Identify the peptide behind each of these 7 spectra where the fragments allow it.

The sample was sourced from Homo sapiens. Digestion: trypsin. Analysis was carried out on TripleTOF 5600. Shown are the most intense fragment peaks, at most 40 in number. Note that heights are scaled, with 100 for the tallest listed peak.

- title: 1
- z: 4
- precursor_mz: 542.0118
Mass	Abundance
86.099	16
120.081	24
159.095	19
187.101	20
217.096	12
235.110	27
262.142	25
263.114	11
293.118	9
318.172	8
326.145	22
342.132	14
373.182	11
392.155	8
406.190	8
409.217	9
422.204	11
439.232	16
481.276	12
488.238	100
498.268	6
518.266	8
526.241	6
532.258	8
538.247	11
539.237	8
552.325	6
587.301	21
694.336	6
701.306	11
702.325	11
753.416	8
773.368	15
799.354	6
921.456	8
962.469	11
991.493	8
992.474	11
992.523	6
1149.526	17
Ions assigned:
| m/z | ion |
|---|---|
| 262.14 | y2 |
| 488.24 | y4 |
| 587.30 | y5 |
| 991.49 | y8 |
| 235.11 | a2 |
| 326.15 | int(PGGN) |
| 342.13 | int(PED) |
| 439.23 | int(PGGNI) |
| 86.10 | Imm-L/I |
| 120.08 | Imm-F |
| 159.10 | Imm-W |
Suggested sequence: DFSWSPGGNIIAFWVPEDK
Probability correct: 90%

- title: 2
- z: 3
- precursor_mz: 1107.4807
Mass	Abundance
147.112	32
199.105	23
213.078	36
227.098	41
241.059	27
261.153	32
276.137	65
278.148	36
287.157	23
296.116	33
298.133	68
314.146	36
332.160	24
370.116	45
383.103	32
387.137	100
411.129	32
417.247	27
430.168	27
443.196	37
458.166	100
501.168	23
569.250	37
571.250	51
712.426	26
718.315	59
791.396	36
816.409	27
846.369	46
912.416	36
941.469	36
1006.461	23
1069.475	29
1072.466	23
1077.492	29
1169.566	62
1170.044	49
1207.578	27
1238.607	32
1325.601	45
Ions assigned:
| m/z | ion |
|---|---|
| 147.11 | y1 |
| 278.15 | y2 |
| 941.47 | y8 |
| 1207.58 | y10 |
| 387.14 | b3 |
| 458.17 | b4 |
| 571.25 | b5 |
| 718.32 | b6 |
| 846.37 | b7 |
| 332.16 | int(SIM) |
Suggested sequence: C(+57.02)PEALFQPC(+57.02)FLGM(+15.99)ESC(+57.02)GIHETTFNSIMK
Probability correct: 90%

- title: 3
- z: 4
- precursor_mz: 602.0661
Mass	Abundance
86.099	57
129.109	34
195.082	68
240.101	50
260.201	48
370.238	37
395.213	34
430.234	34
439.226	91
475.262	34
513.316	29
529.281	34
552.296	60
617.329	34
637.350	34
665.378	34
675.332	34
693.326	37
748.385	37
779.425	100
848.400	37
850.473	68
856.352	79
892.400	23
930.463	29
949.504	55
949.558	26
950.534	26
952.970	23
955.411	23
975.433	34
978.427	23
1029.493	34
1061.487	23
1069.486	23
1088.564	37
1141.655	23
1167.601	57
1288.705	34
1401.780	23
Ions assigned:
| m/z | ion |
|---|---|
| 260.20 | y2 |
| 1088.56 | y9 |
| 1288.71 | y11 |
| 430.23 | y11^3 |
| 1401.78 | y12 |
| 240.10 | b2 |
| 86.10 | Imm-L/I |
Suggested sequence: (-17.03)-QQQEGLSHLISIIKDDLEDIK
Probability correct: 85%
Competing matches: something unlisted - 15%

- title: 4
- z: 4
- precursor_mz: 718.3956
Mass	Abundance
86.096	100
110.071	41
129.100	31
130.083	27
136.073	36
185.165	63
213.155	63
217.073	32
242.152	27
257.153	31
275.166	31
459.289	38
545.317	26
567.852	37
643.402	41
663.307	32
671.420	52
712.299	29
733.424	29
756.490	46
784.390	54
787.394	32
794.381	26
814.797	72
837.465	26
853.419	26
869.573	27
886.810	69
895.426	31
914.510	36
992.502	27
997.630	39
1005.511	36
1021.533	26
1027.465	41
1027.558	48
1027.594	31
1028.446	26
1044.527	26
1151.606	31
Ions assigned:
| m/z | ion |
|---|---|
| 275.17 | y3 |
| 459.29 | y5 |
| 643.40 | y7 |
| 756.49 | y8 |
| 869.57 | y9 |
| 997.63 | y10 |
| 567.85 | y11^2 |
| 814.80 | y23^3 |
| 886.81 | y25^3 |
| 213.16 | b2 |
| 545.32 | b10^2 |
| 129.10 | y1-18 |
| 130.08 | y1-17 |
| 992.50 | b18-18^2 |
| 185.17 | a2 |
| 86.10 | Imm-L/I |
| 110.07 | Imm-H |
Suggested sequence: VLSEPNPRPVFGIC(+57.02)LGHQLLALAIGAK
Probability correct: 90%

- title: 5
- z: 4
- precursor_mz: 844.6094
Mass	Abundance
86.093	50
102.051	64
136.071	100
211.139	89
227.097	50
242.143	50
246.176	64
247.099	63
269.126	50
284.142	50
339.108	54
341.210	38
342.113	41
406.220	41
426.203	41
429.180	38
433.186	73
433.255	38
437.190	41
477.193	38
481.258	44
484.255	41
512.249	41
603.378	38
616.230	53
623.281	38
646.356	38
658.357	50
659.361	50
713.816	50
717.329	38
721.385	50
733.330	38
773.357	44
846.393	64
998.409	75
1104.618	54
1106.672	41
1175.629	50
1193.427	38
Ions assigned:
| m/z | ion |
|---|---|
| 658.36 | y5 |
| 713.82 | y12^2 |
| 998.41 | y17^2 |
| 846.39 | b8 |
Suggested sequence: NADGFIDLEEYIGDM(+15.99)YSHDGNTDEPEWVK
Probability correct: 60%
Competing matches: something unlisted - 40%

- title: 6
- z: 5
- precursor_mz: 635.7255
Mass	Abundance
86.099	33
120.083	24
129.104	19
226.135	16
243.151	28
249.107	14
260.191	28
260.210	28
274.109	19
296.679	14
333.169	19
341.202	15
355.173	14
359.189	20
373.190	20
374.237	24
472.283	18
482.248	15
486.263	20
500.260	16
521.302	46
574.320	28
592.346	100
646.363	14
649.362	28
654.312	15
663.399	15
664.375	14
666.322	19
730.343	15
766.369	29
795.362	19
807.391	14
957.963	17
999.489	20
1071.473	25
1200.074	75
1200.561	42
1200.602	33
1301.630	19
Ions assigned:
| m/z | ion |
|---|---|
| 374.24 | y3 |
| 521.30 | y4 |
| 592.35 | y5 |
| 296.68 | y5^2 |
| 486.26 | b5 |
| 1200.60 | b11 |
| 1200.07 | b21^2 |
| 646.36 | y6-17 |
| 129.10 | a2 |
| 86.10 | Imm-L/I |
| 120.08 | Imm-F |
Suggested sequence: VGTDLLEEEITKFEEHVQSVDIAAFNKI
Probability correct: 60%
Competing matches: something unlisted - 40%

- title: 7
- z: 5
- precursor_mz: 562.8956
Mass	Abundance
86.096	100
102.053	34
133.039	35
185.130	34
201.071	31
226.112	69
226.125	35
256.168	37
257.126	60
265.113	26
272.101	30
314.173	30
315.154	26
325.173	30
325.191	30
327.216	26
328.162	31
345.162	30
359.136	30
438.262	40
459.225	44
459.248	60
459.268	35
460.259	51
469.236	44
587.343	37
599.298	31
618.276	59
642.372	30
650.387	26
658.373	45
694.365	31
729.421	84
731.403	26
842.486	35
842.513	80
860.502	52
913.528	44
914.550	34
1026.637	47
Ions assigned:
| m/z | ion |
|---|---|
| 459.25 | y4 |
| 587.34 | y5 |
| 658.37 | y6 |
| 729.42 | y7 |
| 842.51 | y8 |
| 913.53 | y9 |
| 1026.64 | y10 |
| 860.50 | y17^2 |
| 618.28 | b6 |
| 201.07 | b2-18 |
| 272.10 | b3-18 |
| 359.14 | b4-18 |
| 86.10 | Imm-L/I |
| 102.05 | Imm-E |
Suggested sequence: MSASQLEALC(+57.02)PQVINAALALAAKPQSK
Probability correct: 60%
Competing matches: something unlisted - 40%